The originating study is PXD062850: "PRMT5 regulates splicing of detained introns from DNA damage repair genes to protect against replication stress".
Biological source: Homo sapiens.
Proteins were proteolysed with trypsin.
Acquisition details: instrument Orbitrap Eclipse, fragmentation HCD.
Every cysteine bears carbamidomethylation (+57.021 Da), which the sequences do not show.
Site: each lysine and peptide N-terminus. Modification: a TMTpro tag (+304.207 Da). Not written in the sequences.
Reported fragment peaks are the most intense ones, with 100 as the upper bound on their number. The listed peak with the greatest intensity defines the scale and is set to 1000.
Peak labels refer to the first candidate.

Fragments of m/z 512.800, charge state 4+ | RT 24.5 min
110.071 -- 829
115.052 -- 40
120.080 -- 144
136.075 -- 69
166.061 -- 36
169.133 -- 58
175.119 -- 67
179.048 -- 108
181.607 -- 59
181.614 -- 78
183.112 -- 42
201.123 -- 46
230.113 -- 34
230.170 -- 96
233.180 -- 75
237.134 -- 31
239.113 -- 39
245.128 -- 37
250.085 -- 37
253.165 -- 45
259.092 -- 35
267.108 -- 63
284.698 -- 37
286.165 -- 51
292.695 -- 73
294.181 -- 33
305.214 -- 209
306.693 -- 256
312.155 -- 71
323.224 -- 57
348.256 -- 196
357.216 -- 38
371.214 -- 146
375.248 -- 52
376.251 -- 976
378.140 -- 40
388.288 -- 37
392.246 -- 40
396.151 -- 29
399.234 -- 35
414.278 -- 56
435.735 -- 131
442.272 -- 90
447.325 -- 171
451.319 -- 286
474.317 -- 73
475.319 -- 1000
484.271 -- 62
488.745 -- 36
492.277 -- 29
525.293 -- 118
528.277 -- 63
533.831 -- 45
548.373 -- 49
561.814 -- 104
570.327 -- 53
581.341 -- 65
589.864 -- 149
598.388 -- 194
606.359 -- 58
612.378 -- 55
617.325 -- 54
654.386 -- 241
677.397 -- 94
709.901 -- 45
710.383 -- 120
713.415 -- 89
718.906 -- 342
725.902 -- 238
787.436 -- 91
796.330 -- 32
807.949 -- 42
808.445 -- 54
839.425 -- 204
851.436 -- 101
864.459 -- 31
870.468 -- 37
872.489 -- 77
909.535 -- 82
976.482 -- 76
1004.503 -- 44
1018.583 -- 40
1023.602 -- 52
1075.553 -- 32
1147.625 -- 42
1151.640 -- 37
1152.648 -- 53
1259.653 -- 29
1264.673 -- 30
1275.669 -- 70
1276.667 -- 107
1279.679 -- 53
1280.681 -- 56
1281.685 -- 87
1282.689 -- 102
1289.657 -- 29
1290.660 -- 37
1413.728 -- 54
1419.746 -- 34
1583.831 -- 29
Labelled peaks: y(1) 451.319 | y(2) 598.388 | y(3) 713.415 | y(5) 909.535 | y(7)^2 589.864 | y(8)^2 654.386 | y(9)^2 718.906 | y(10)^2 787.436 | y(10)^3 525.293 | b(1) 376.251 | b(2) 475.319 | b(3) 612.378 | b(3)^2 306.693 | b(4)^2 371.214 | b(5) 870.468 | b(5)^2 435.735 | b(6)^2 492.277 | b(7)^2 570.327 | b(10)^2 725.902 | b(10)^3 484.271 | y(9)-18^2 709.901 | b(7)-17^2 561.814 | a(1) 348.256 | a(2) 447.325 | int VH 237.134 | int HE-28 239.113 | int EE 259.092 | int HE 267.108 | int PVD 312.155 | int HEE-18 378.140 | int HEE 396.151 | int EIR 399.234 | int EEIR 528.277 | Imm-H 110.071 | Imm-F 120.080 | cleaved tag 305.214
Assignment: AVHEEIRPVDFK
Confidence: 99%
Modified residues: only the fixed ones; Backbone bonds with an ion: 10 of 11; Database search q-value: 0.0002; Species: Homo sapiens